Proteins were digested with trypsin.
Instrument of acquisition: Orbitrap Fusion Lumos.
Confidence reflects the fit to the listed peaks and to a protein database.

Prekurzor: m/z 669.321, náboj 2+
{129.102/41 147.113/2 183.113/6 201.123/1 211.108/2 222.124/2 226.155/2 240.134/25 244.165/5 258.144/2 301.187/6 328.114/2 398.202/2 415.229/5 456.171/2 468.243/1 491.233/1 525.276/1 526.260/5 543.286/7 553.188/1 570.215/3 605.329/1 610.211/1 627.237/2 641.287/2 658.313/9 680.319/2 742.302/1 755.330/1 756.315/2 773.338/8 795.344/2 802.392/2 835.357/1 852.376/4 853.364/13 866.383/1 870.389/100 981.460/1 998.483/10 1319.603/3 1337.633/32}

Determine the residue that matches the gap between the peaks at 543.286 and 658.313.
The spacing comes out at 115.027. That corresponds to aspartate (D), residue mass 115.027.

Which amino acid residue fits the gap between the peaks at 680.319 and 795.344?
Gap 115.025: aspartate (D), residue mass 115.027.

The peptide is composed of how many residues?
The peptide is 12 residues long.

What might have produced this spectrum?
(-17.03)-QVEKPDDQNGPK
Estimated confidence: very high, 99%
Alternatives: none

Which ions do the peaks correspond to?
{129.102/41 [y1-H2O] 147.113/2 [y1] 183.113/6 [a2] 201.123/1 [unassigned] 211.108/2 [b2] 222.124/2 [unassigned] 226.155/2 [y2-H2O] 240.134/25 [EK-H2O internal] 244.165/5 [y2] 258.144/2 [EK internal] 301.187/6 [y3] 328.114/2 [PDD internal] 398.202/2 [y4-NH3] 415.229/5 [y4] 456.171/2 [PDDQ internal] 468.243/1 [b4] 491.233/1 [y9-NH3 2+] 525.276/1 [unassigned] 526.260/5 [y5-NH3] 543.286/7 [y5] 553.188/1 [unassigned] 570.215/3 [PDDQN internal] 605.329/1 [unassigned] 610.211/1 [unassigned] 627.237/2 [PDDQNG internal] 641.287/2 [y6-NH3] 658.313/9 [y6] 680.319/2 [b6] 742.302/1 [unassigned] 755.330/1 [y7-H2O] 756.315/2 [y7-NH3] 773.338/8 [y7] 795.344/2 [b7] 802.392/2 [unassigned] 835.357/1 [unassigned] 852.376/4 [y8-H2O] 853.364/13 [y8-NH3] 866.383/1 [unassigned] 870.389/100 [y8] 981.460/1 [y9-NH3] 998.483/10 [y9] 1319.603/3 [unassigned] 1337.633/32 [parent]}

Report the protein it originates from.
Radial spoke head protein 9 homolog (g.28612, A0A1B6FI50, Cuerna arida), residues 196 to 207.